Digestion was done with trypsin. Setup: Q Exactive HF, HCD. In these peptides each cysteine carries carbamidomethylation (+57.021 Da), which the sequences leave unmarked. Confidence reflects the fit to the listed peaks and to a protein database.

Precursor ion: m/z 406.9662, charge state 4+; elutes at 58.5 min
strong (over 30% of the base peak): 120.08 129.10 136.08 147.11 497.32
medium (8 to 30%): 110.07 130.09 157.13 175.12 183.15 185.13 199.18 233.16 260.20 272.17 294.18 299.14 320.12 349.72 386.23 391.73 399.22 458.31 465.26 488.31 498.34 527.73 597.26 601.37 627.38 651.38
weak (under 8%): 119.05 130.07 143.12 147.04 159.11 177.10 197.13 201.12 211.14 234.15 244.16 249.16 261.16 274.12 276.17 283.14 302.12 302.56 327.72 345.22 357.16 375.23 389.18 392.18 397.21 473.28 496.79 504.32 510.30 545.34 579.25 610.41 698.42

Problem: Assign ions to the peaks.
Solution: F immonium = 120.08 | y4 = 497.32 | FGD internal = 320.12 | b6^2 = 299.14 | y1 = 175.12 | y8^2 = 465.26 | H immonium = 110.07 | y2 = 272.17 | b6 = 597.26 | y7^2 = 391.73 | y4^2 = 249.16 | b6-H2O = 579.25 | a2 = 159.11 | y5 = 610.41

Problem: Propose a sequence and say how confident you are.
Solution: {"SVHGDTVFGDLPKPR": 0.99}